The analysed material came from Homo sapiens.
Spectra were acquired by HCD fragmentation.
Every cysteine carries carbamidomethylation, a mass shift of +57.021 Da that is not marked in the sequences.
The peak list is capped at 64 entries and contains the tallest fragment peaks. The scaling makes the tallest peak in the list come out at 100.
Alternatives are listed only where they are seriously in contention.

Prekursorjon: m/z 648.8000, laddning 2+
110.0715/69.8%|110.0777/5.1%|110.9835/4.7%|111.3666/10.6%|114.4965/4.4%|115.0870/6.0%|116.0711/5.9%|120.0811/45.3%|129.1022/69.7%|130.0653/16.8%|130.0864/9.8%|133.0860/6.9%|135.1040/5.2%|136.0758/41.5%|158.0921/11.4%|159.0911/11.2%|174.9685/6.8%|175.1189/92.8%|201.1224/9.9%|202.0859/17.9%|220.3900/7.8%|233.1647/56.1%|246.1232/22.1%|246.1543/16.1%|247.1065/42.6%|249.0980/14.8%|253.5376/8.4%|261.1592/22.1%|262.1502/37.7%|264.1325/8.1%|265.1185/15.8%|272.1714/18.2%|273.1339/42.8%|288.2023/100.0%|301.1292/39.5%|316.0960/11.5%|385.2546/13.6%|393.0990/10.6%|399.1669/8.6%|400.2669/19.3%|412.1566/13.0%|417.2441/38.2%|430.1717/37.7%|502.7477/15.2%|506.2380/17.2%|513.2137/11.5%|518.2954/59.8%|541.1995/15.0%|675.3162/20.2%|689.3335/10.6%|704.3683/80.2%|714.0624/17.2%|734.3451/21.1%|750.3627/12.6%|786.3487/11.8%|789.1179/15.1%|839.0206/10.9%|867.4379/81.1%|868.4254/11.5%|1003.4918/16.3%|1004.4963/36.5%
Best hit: YEHYWTELR
Estimated confidence: 99%
Other contenders: none
PTMs: none | Formula: C61H81N15O17 | Theoretical neutral mass: 1295.5935 Da | Share of listed intensity explained: 52% | Backbone bonds with an ion: 7 of 8 | Observed mass: 1295.585 Da | Order not shown by the fragments: Y1-E2
Assigned peaks: 110.0715 immonium H, 136.0758 immonium Y, 158.0921 y(1)-NH3, 159.0911 immonium W, 175.1189 y(1), 265.1185 a(2), 273.1339 int HY-CO, 288.2023 y(2), 301.1292 int HY, 412.1566 b(3)-H2O, 417.2441 y(3), 430.1717 b(3), 502.7477 y(7)++, 518.2954 y(4), 704.3683 y(5), 867.4379 y(6), 1004.4963 y(7)